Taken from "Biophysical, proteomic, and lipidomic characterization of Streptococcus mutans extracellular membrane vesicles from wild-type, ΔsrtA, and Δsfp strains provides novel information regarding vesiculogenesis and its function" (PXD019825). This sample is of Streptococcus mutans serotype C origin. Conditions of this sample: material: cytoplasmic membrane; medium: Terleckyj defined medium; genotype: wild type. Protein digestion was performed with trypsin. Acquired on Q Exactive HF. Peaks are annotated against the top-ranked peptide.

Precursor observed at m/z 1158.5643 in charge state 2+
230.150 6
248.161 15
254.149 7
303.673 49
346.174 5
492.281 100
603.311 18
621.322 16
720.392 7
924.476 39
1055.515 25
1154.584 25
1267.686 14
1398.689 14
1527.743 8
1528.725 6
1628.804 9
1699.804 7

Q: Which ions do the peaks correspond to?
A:
| m/z | ion |
|---|---|
| 248.161 | y2 |
| 492.281 | y4 |
| 621.322 | y5 |
| 720.392 | y6 |
| 924.476 | y8 |
| 1055.515 | y9 |
| 1154.584 | y10 |
| 1267.686 | y11 |
| 1398.689 | y12 |
| 1527.743 | y13 |
| 1628.804 | y14 |
| 230.150 | y2-H2O |
| 603.311 | y5-H2O |
| 254.149 | b3-H2O |
| 346.174 | int. PFT |

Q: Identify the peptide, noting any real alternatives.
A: GLTESEATEMIVMGFVEPFTK [0.99]